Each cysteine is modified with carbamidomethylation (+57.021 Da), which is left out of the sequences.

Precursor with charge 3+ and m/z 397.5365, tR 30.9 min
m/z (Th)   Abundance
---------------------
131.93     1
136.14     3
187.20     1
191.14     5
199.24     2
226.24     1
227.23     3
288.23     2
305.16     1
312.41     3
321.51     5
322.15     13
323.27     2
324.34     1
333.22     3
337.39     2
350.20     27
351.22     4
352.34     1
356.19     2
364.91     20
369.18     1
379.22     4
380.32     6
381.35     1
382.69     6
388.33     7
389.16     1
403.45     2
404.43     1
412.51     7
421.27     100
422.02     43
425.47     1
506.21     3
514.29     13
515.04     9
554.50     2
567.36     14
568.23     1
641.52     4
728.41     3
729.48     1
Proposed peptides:
  YWISSEHLR (very strong, 99%)
PTMs: none
Precursor mass error: -0.3 ppm
Share of listed intensity explained: 57%
Bonds covered: 4 of 8
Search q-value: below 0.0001
Order not fixed by the main ion series: S5-R9
Interpreted peaks: 321.51 (y5(2+)) | 322.15 (a2) | 350.20 (b2) | 351.22 (b2 isotope) | 364.91 (y6(2+)) | 421.27 (y7(2+)) | 514.29 (y8(2+)) | 641.52 (y5) | 728.41 (y6) | 729.48 (y6 isotope)

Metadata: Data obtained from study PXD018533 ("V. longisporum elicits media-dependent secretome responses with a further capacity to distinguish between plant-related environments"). Species of origin: Verticillium longisporum. The study compares the secreted proteins (exoproteome) of the vascular plant pathogen Verticillium longisporum grown in different media, including non-plant media, pectin-rich simulated xylem medium and xylem sap extracted from Brassica napus. Pre-grown mycelium was shifted into each medium for four days, and supernatant proteins were analysed by gel-based label-free LC-MS/MS. Conditions of this sample: strain: Vl43; material: culture supernatant (exoproteome); medium: simulated xylem medium; time: 4 days in test medium after 4 days pre-culture. Cleaved with trypsin. The instrument was LTQ Orbitrap Velos, and the fragmentation method was CID. MS2 resolution: low (0.5 m/z tolerance).